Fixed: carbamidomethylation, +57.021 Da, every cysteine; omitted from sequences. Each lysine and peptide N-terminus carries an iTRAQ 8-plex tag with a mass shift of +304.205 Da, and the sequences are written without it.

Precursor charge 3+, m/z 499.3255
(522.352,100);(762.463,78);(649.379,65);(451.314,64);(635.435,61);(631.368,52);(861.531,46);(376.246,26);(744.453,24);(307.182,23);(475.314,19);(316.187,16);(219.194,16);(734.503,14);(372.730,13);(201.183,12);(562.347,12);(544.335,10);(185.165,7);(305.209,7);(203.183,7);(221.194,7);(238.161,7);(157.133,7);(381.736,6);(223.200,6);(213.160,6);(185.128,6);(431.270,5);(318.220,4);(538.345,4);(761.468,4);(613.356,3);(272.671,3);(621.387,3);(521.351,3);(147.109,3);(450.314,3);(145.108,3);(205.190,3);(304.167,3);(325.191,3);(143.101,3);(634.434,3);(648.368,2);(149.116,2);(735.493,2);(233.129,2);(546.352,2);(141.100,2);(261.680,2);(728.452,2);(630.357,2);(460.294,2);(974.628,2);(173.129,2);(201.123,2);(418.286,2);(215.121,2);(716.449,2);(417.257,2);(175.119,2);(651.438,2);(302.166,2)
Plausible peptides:
1. AVSSLVLAK [confident]
Modifications: only the fixed ones
Molecular formula: C54[13C]14H122N16[15N]2O18
Theoretical neutral mass: 1494.9595 Da
Precursor mass error: -3.2 ppm
Bonds covered: 8 of 8
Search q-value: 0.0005
Protein match: Histidine biosynthesis HisG C-terminal domain-containing protein (PTTT1_LOCUS27229, A0A8J9X5P9)
Protein positions: 82-90
Taxon: Phaeodactylum tricornutum
Neutral mass: 1494.955 Da
Stretches of unproven order: none
Peak labels: internal-LA-CO 157.133 | internal-SL-CO 173.129 | internal-LA 185.128 | internal-LV-CO 185.165 | internal-SL 201.123 | internal-LV 213.160 | y2++ 261.680 | cleaved tag 305.209 | y3++ 318.220 | b1+ 376.246 | y1+ 451.314 | b2+ 475.314 | y2+ 522.352 | b3-H2O+ 544.335 | b3+ 562.347 | a4+ 621.387 | b4-H2O+ 631.368 | y3+ 635.435 | b4+ 649.379 | y4+ 734.503 | b5-H2O+ 744.453 | b5+ 762.463 | b6+ 861.531

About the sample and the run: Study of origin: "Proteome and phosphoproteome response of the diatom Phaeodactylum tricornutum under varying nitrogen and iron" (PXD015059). Species of origin: Phaeodactylum tricornutum. The sample: material: cells. The peptides come from proteins digested with trypsin. Instrument of acquisition: LTQ Orbitrap Velos.